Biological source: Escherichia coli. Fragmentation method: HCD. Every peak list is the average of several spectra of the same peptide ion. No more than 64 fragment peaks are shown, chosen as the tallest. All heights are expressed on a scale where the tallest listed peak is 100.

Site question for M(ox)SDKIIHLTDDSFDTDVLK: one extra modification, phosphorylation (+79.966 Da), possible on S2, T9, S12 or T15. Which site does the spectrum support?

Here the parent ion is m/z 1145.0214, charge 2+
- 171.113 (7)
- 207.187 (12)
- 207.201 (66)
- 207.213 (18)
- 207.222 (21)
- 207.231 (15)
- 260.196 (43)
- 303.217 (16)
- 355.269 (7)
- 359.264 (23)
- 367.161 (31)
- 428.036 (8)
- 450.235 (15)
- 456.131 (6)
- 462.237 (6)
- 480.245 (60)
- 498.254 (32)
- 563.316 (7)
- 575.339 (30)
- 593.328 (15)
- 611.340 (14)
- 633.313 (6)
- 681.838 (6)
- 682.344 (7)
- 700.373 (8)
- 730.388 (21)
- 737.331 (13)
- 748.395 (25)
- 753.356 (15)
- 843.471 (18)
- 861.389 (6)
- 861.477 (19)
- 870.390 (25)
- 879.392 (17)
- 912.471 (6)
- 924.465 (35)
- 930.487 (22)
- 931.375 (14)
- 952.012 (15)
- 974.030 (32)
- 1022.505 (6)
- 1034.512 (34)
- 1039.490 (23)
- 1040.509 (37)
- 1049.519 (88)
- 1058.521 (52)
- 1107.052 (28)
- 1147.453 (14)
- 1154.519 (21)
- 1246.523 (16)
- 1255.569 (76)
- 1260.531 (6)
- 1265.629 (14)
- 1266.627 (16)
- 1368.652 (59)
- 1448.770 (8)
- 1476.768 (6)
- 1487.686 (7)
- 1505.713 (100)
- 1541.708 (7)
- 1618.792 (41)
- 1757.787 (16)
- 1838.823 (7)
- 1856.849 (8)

y11 at 1255.569, y12 at 1368.652 and y13 at 1505.713 can be matched with the modification on S2, but not with it on T9. Evidence: y11 at 1255.569, y12 at 1368.652 and y13 at 1505.713. Fits S2. Does not fit S12. y11 at 1255.569, y12 at 1368.652 and y13 at 1505.713 can be matched with the modification on S2, but not with it on T15. Assigned site S2: M(ox)S(ph)DKIIHLTDDSFDTDVLK.

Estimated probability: 99%
Ions assigned: y2 (260.196); y3 (359.264); y5 (575.339); y8 (924.465); y9 (1039.490); y10 (1154.519); y11 (1255.569); y12 (1368.652); y13 (1505.713); y13²⁺ (753.356); y14 (1618.792); y16²⁺ (930.487); y13-H2O (1487.686); KII internal (355.269)